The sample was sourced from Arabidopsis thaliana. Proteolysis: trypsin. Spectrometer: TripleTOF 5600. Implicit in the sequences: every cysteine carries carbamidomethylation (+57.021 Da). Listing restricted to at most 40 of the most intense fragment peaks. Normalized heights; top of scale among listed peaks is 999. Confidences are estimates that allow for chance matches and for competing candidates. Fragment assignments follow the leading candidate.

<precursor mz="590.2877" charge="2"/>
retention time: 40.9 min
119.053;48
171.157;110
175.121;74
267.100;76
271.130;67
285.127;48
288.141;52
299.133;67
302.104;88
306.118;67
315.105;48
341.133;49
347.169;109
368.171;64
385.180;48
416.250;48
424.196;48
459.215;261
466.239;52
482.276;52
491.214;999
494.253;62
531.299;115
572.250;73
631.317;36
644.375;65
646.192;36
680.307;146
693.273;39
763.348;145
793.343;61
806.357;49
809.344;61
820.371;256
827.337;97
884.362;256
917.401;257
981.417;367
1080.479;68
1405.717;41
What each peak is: 175.12 [y1] | 347.17 [y3] | 459.22 [y9-CH4SO++] | 491.21 [y9++] | 680.31 [y6] | 809.34 [y7-H2O] | 827.34 [y7] | 884.36 [y8] | 981.42 [y9] | 1080.48 [y10]
Top hit: VVPGM[+15.9949]GEFGDR [99%]
Chemical formula: C50H78N14O17S
Theoretical neutral mass: 1178.5390 Da
Error: +18.5 ppm
Intensity explained: 52%
Bond coverage: 7 of 10
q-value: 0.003
Neutral mass: 1178.561 Da
Residues the ladder does not order: G6-F8, G9-D10